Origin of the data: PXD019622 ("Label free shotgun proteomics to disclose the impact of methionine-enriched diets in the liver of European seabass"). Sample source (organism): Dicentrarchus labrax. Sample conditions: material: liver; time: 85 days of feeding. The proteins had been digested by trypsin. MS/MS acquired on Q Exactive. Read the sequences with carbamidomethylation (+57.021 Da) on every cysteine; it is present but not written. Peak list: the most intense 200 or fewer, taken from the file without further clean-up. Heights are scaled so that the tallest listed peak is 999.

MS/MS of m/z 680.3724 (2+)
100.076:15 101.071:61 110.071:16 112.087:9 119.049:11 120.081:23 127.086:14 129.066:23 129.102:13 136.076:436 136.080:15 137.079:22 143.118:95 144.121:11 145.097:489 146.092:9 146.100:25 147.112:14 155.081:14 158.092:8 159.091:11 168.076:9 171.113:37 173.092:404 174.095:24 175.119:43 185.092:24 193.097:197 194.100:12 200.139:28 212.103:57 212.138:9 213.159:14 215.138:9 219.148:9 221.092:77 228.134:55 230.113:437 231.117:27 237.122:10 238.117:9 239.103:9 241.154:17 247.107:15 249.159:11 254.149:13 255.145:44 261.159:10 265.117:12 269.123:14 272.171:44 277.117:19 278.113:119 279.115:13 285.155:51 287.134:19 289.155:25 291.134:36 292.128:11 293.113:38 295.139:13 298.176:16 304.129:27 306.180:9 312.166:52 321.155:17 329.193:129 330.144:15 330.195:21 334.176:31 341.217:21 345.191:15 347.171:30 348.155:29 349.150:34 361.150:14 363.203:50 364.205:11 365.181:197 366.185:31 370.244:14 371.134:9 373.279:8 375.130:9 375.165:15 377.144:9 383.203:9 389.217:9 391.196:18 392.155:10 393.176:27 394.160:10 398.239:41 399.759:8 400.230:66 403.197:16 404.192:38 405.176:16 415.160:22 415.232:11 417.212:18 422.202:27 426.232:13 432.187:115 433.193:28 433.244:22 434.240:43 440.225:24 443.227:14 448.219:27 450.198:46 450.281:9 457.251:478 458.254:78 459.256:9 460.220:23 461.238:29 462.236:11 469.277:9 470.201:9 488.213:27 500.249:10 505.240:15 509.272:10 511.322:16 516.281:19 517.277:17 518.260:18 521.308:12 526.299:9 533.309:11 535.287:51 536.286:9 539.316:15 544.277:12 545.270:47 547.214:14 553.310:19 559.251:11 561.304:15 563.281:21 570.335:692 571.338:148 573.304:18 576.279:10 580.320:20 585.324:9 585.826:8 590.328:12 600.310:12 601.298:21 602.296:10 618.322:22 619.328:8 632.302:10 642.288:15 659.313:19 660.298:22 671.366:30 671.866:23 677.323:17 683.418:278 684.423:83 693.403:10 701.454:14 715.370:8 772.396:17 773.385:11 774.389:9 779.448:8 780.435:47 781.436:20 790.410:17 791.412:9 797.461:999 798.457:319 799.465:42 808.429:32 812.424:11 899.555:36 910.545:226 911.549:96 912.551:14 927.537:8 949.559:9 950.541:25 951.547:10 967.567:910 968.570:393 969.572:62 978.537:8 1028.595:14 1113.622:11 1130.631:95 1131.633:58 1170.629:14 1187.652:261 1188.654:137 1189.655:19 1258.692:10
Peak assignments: 175.119 -> y1 +R, 272.171 -> y2 +P, 329.193 -> y3 +G, 400.230 -> y4 +A, 457.251 -> y5 +G, 570.335 -> y6 +L, 683.418 -> y7 +I, 797.461 -> y8 +N, 910.545 -> y9 +I, 967.567 -> y10 +G, 1130.631 -> y11 +Y, 1187.652 -> y12 +G, 1258.692 -> y13 +A, 173.092 -> b2 +TA, 230.113 -> b3 +G, 393.176 -> b4 +Y, 450.198 -> b5 +G, 563.281 -> b6 +I, 677.323 -> b7 +N, 790.410 -> b8 +I, 158.092 -> y1-NH3, 255.145 -> y2-NH3, 312.166 -> y3-NH3, 383.203 -> y4-NH3, 440.225 -> y5-NH3, 553.310 -> y6-NH3, 780.435 -> y8-NH3, 950.541 -> y10-NH3, 1170.629 -> y12-NH3, 155.081 -> b2-H2O, 212.103 -> b3-H2O, 375.165 -> b4-H2O, 432.187 -> b5-H2O, 545.270 -> b6-H2O, 659.313 -> b7-H2O, 660.298 -> b7-NH3, 772.396 -> b8-H2O, 773.385 -> b8-NH3, 145.097 -> a2, 365.181 -> a4, 422.202 -> a5, 535.287 -> a6, 671.366 -> prec-H2O++, 101.071 -> int(AG-CO), 129.066 -> int(AG), 143.118 -> int(GI-CO), 171.113 -> int(GI), 193.097 -> int(GY-CO), 200.139 -> int(IN-CO), 221.092 -> int(GY), 228.134 -> int(IN), 278.113 -> int(GYG), 285.155 -> int(GIN), 292.128 -> int(AGY), 334.176 -> int(YGI), 341.217 -> int(INI), 349.150 -> int(AGYG), 391.196 -> int(GYGI), 398.239 -> int(GINI), 448.219 -> int(YGIN), 112.087 -> immonium R-NH3, 136.076 -> immonium Y, 137.079 -> immonium Y 13C, 144.121 -> int(GI-CO) 13C, 146.100 -> a2 13C, 174.095 -> b2 13C, 194.100 -> int(GY-CO) 13C, 231.117 -> b3 13C, 279.115 -> int(GYG) 13C, 330.195 -> y3 13C, 366.185 -> a4 13C, 433.193 -> b5-H2O 13C, 458.254 -> y5 13C, 459.256 -> y5 13C2, 536.286 -> a6 13C, 571.338 -> y6 13C, 671.866 -> prec-H2O++ 13C, 684.423 -> y7 13C, 774.389 -> b8-NH3 13C, 781.436 -> y8-NH3 13C, 791.412 -> b8 13C, 911.549 -> y9 13C, 912.551 -> y9 13C2, 951.547 -> y10-NH3 13C, 968.570 -> y10 13C, 969.572 -> y10 13C2, 1131.633 -> y11 13C, 1188.654 -> y12 13C, 1189.655 -> y12 13C2
ID: TAGYGINILGAGPR
Chance of being right: 0.99
Could also be: none close
Modifications: none; Explained intensity: 82%; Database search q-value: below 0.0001; Protein: Complement component C9 (A0A8C4F532); Location: 212-225; Neutral mass: 1358.730 Da; Order not shown by the fragments: none